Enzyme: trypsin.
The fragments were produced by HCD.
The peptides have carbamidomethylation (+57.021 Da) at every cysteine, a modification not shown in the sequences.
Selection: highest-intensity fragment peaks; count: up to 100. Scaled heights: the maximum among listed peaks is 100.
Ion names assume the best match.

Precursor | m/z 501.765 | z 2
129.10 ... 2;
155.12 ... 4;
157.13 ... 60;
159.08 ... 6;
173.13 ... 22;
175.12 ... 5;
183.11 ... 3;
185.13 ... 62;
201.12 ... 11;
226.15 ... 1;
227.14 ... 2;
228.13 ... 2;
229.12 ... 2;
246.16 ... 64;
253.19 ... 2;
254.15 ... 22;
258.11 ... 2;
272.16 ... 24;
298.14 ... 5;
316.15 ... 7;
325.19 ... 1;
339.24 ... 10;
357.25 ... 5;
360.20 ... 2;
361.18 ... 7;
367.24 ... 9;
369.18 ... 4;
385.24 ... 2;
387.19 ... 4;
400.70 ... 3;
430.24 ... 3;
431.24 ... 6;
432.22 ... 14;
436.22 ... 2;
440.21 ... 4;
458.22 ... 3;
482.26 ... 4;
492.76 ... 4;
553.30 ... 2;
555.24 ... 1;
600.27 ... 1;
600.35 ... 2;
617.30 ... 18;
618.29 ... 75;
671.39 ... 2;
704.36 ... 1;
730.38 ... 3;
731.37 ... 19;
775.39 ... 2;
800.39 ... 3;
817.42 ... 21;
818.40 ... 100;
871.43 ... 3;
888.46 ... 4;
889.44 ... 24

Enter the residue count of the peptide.
Peptide length = 10 residues.

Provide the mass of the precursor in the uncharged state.
A neutral mass of 1001.515 Da follows from (m/z − 1.00728) × 2.

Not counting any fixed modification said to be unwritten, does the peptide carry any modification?
Modified: yes (deamidation on N8).

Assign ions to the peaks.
[(175.12, "y1 +R"), (246.16, "y2 +A"), (361.18, "y3 +N[Deamidated]"), (432.22, "y4 +A"), (618.29, "y6 +DA"), (731.37, "y7 +L"), (818.40, "y8 +S"), (889.44, "y9 +A"), (185.13, "b2 +IA"), (272.16, "b3 +S"), (385.24, "b4 +L"), (600.27, "y6-18"), (800.39, "y8-18"), (400.70, "y8-18^2"), (871.43, "y9-18"), (436.22, "y9-18^2"), (254.15, "b3-18"), (367.24, "b4-18"), (482.26, "b5-18"), (553.30, "b6-18"), (157.13, "a2"), (357.25, "a4"), (492.76, "parent-18^2"), (159.08, "int(AS)"), (173.13, "int(SL-28)"), (183.11, "int(SL-18)"), (201.12, "int(SL)"), (229.12, "int(LD)"), (258.11, "int(DAA)"), (298.14, "int(SLD-18)"), (316.15, "int(SLD)"), (387.19, "int(ASLD)")]

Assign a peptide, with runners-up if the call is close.
IASLDAAN[Deamidated]AR
Probability correct: 0.99

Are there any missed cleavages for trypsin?
None present.